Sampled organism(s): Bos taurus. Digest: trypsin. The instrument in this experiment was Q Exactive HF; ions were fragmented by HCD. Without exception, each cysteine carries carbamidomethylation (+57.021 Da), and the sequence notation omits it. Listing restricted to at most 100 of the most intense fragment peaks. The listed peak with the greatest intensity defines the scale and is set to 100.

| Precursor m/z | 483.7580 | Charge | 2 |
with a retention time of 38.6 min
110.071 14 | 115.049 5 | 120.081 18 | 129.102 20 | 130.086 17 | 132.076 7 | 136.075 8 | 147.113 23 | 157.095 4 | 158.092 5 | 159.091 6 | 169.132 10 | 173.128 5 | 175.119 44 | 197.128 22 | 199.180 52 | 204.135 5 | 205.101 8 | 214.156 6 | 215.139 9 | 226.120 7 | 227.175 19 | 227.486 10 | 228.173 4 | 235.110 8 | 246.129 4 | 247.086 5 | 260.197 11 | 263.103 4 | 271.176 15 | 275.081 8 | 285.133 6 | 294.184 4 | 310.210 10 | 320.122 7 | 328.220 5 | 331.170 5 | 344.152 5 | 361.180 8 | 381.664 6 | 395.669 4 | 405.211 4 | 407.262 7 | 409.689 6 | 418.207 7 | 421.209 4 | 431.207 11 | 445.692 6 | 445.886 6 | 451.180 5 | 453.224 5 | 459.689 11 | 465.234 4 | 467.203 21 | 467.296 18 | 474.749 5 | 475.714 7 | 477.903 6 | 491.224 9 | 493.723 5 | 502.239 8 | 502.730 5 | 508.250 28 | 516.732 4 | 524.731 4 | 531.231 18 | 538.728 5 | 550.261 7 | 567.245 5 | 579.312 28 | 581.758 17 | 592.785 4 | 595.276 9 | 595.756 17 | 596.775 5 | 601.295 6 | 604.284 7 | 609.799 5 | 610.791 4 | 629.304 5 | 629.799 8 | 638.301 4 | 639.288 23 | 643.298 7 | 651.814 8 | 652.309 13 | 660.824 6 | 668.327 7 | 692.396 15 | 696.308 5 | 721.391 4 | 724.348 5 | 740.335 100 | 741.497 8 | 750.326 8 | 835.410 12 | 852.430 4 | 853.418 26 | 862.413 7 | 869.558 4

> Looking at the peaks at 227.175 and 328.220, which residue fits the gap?
They sit 101.045 apart, and that matches threonine (T) (residue mass 101.048).

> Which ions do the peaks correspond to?
120.081 immonium F; 158.092 y1-17; 175.119 y1; 199.180 a2; 227.175 b2; 310.210 b3-18; 328.220 b3; 344.152 y3-17; 361.180 y3; 418.207 y7-18(2+); 474.749 precursor-18(2+); 491.224 y4-17; 508.250 y4; 639.288 y5; 740.335 y6; 835.410 y7-18; 853.418 y7

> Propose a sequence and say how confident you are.
ILTMFGER - confident

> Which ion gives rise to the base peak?
m/z 740.335 is labelled y6, which refers to the last 6 residues (TMFGER), charge 1+.

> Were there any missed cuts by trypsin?
No, none.

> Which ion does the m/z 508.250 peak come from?
The annotation at m/z 508.250 is y4, which stands for the last 4 residues (FGER), charge 1+.

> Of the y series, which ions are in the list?
y1, y3, y4, y5, y6 and y7.